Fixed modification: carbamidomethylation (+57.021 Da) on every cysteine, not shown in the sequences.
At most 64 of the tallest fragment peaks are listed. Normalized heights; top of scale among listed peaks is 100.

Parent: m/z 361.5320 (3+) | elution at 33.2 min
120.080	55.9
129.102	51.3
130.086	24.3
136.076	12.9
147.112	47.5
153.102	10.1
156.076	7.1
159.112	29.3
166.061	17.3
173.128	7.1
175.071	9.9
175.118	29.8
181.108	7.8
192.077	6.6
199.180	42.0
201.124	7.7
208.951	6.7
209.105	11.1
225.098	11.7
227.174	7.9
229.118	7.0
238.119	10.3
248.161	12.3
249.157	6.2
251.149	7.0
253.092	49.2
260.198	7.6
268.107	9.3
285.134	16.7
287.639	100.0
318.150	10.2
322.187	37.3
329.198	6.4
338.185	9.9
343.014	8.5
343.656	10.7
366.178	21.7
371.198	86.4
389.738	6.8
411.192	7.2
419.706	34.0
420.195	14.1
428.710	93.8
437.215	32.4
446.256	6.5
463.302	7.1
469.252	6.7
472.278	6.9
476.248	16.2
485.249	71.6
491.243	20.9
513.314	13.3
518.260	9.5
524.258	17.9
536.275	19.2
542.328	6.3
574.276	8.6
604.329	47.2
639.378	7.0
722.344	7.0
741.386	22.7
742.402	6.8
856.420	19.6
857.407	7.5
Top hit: LIDHLENTK
ID confidence: 99%
Alternatives: nothing close
Bonds covered: 7 of 8
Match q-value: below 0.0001
Residues whose order the peaks leave open: E6-N7
Fragment matches: 129.102: y1-H2O, 130.086: y1-NH3, 147.112: y1, 199.180: a2, 201.124: int(ID-CO), 225.098: int(DH-CO), 227.174: b2, 229.118: int(ID), 248.161: y2, 251.149: int(HL), 253.092: int(DH), 366.178: int(IDH), 371.198: y6^2, 419.706: y7-H2O^2, 420.195: y7-NH3^2, 428.710: y7^2, 476.248: y8-H2O^2, 485.249: y8^2, 491.243: y4, 604.329: y5, 741.386: y6, 856.420: y7

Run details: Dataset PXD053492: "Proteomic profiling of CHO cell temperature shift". The sample was sourced from Cricetulus griseus. Sample details: strain: CHO-K1 (monoclonal antibody producing); material: cells; medium: SFM-II; treatment: temperature shift to 31 °C. The protein sample was treated with trypsin for digestion. The spectra come from Orbitrap Eclipse, and fragmentation was by HCD.